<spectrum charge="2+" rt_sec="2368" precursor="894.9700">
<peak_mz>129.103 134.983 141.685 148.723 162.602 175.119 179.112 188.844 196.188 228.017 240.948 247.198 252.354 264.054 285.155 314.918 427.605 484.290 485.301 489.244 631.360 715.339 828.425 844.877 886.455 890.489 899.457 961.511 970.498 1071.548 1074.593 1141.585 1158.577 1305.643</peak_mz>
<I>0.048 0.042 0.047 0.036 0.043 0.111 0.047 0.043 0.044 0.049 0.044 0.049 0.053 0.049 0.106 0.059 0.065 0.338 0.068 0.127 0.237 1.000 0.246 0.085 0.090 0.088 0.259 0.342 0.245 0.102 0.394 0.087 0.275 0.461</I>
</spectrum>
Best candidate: KANGIFSTAALPENAER
Certainty: 0.99
Modifications: none; Molecular formula: C77H125N23O26; Monoisotopic mass: 1787.9166 Da; Share of listed intensity explained: 81%; Species: Homo sapiens; Neutral mass: 1787.925 Da; Residues the ladder does not order: K1-I5, P12-E13, N14-E16
Labelled peaks: y1 (175.119), internal-NGI (285.155), b5 (484.290), y4 (489.244), b6 (631.360), y6 (715.339), y7 (828.425), p-NH3++ (886.455), y8 (899.457), b10 (961.511), y9 (970.498), y10 (1071.548), b11 (1074.593), y11 (1158.577), y12 (1305.643)

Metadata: The analysed material came from Homo sapiens. The digesting enzyme was trypsin. Precursors were fragmented using HCD.